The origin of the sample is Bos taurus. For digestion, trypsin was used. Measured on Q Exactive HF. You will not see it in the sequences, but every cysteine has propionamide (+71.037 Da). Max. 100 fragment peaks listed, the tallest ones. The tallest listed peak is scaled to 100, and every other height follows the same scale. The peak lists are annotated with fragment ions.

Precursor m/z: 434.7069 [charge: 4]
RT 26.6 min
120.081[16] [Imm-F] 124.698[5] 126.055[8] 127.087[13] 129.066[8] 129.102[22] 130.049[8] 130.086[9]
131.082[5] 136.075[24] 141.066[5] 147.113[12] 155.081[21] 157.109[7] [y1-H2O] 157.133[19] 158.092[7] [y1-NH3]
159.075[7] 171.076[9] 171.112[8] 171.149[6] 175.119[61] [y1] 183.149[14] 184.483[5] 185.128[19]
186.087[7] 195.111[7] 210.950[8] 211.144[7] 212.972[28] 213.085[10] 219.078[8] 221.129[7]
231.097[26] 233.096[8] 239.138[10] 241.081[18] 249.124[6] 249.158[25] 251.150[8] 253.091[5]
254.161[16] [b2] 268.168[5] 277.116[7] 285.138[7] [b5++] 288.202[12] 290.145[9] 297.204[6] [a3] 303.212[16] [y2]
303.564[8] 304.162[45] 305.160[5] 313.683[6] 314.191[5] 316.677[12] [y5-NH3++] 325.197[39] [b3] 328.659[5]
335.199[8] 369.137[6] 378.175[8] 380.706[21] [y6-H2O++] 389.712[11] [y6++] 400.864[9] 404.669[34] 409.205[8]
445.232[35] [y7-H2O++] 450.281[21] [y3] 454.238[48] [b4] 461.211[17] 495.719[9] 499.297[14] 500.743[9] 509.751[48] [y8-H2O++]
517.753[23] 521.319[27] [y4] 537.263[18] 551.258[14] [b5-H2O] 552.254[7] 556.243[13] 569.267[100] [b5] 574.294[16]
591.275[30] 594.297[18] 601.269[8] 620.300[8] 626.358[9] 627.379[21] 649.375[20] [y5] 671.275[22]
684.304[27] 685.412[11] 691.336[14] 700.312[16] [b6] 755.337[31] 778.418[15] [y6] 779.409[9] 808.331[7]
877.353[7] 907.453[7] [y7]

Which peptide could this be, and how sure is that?
RPAEDMEEEQAFKR (confidence 99%)

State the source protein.
Heterogeneous nuclear ribonucleoprotein K (HNRNPK, Q3T0D0), residues 22 to 35.